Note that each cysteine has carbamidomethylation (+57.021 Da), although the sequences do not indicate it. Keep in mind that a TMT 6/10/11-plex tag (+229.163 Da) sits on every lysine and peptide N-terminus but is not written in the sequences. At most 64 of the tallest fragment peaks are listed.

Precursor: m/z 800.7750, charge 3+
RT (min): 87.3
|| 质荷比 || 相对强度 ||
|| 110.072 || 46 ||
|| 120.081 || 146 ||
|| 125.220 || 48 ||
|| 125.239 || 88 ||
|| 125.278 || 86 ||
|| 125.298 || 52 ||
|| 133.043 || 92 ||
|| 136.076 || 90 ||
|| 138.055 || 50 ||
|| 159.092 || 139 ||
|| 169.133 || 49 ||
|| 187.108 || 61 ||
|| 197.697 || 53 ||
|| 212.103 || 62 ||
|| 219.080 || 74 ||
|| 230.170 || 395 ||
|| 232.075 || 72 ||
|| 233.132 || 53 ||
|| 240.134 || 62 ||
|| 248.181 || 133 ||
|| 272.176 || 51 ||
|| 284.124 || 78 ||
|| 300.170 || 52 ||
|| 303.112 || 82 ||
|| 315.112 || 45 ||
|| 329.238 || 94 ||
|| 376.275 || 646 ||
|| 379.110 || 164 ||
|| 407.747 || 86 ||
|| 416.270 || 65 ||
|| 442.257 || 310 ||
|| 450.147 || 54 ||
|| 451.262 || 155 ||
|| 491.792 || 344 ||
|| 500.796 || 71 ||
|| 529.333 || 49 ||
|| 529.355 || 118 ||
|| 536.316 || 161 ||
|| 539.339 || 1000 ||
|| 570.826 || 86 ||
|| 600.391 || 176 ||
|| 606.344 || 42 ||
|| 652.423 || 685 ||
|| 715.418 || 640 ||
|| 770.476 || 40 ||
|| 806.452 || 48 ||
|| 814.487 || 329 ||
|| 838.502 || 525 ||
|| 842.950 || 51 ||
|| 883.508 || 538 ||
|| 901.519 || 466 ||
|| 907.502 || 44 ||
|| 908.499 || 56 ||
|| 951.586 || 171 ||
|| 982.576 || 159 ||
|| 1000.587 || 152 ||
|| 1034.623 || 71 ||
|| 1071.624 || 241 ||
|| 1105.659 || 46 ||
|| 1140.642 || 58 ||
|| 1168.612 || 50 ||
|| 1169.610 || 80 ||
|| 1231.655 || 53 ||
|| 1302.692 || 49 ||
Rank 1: VSLADVSVACAM(+15.99)LWLYK - almost certain
Chemical formula: C104[13C]8H180N22[15N]2O29S2
Explained intensity: 73%
Bonds covered: 16 of 16
From protein: DNA-directed RNA polymerase II subunit RPB7 (polr2g, A0A8C5ABV3)
Position in protein: 310-326
Taxon: Gadus morhua
Measured neutral mass: 2399.303 Da
Residues the ladder does not order: none
Labelled peaks:
y2	539.339
y3	652.423
y1	376.275
b5	715.418
b7-H2O	883.508
y4	838.502
b7	901.519
whole tag	230.170
b6	814.487
b9	1071.624
b4	600.391
y5	951.586
internal CAM(+15.99)	379.110
b8-H2O	982.576
b8	1000.587
imm W	159.092
b3	529.355
b1	329.238
imm C(cam)	133.043
imm Y	136.076
internal ACA	303.112
internal AM(+15.99)	219.080
internal AC	232.075
y6-CH4SO	1034.623
b2	416.270
internal VS	187.108
internal ACAM(+15.99)	450.147
b10	1231.655
internal LW	300.170
internal LW-CO	272.176
b11	1302.692
y7-CH4SO	1105.659

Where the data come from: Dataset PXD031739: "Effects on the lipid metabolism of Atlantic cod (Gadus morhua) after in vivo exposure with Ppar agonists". In terms of species, the sample is from Gadus morhua. Liver lysed in urea, trypsin digested, TMT 10-plex labelled, high-pH reversed-phase fractionated into 8 fractions, 2-hour nano-LC gradient, Q Exactive HF. Digestion protease: trypsin. Fragmentation used: HCD.